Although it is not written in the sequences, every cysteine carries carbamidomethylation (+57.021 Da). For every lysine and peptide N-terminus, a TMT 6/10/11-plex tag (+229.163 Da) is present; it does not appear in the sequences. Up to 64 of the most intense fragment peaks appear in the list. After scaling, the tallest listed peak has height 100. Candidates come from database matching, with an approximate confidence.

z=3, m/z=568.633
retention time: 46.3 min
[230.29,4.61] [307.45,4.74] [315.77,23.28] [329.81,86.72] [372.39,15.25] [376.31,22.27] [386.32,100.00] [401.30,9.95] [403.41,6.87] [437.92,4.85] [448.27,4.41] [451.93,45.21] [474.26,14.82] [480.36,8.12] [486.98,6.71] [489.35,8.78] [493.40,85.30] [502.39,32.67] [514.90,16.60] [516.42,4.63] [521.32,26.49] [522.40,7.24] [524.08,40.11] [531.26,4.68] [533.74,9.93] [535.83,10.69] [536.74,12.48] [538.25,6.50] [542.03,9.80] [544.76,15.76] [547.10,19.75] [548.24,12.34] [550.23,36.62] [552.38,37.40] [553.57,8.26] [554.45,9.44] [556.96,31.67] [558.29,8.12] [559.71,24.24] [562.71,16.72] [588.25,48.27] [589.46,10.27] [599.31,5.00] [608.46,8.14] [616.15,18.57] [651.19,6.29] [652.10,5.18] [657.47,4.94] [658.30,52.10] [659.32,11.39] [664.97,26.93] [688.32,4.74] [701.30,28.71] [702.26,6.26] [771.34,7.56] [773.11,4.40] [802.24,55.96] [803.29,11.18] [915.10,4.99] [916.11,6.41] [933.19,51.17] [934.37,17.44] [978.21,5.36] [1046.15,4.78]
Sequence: YQHLMTINANNR
ID confidence: 0.99
Explained intensity: 56%
Protein: SWI/SNF-related matrix-associated actin-dependent regulator of chromatin subfamily A containing DEAD/H box 1 (SMARCAD1, Q9H4L7)
Species: Homo sapiens
Marked peaks: b3²⁺ at 329.81; b4²⁺ at 386.32; b5²⁺ at 451.93; y4 at 474.26; b6-H2O²⁺ or a2 at 493.40; b6²⁺ at 502.39; y9-H2O²⁺ at 514.90; b2 at 521.32; b2 isotope at 522.40; y9²⁺ at 524.08; p-H2O³⁺ at 562.71; y5 at 588.25; b8²⁺ at 616.15; b3 at 658.30; b3 isotope at 659.32; y6 at 701.30; y6 isotope at 702.26; b4 at 771.34; y7 at 802.24; y7 isotope at 803.29

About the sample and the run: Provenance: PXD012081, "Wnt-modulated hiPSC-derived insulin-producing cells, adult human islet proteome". The sample was taken from Homo sapiens. Sample details: run type: fraction series; material: hiPSC-derived pancreatic endocrine cells and adult pancreatic islets (mixed in TMT pool); extract: basic pH reversed-phase peptide fraction. Proteolysis: trypsin. Mass spectrometer: Orbitrap Fusion. Fragmentation method: CID. Fragments were measured at unit resolution, so match them within 0.5 m/z.